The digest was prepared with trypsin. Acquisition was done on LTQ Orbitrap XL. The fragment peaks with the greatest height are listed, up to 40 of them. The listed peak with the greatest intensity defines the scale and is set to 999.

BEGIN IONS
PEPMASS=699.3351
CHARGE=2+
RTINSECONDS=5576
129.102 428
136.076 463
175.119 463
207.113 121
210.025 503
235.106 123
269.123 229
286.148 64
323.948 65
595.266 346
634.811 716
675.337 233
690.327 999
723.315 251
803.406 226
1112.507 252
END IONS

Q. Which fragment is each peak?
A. 136.076 [imm. Y], 175.119 [y1+], 269.123 [b2-NH3+], 286.148 [b2+], 595.266 [y4+], 634.811 [y9++], 675.337 [b5+], 690.327 [parent-H2O++], 723.315 [y5+], 803.406 [b6+], 1112.507 [y8+]

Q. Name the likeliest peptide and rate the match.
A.
1) ERLFEQPC[Carbamidomethyl]YR (confidence 0.99)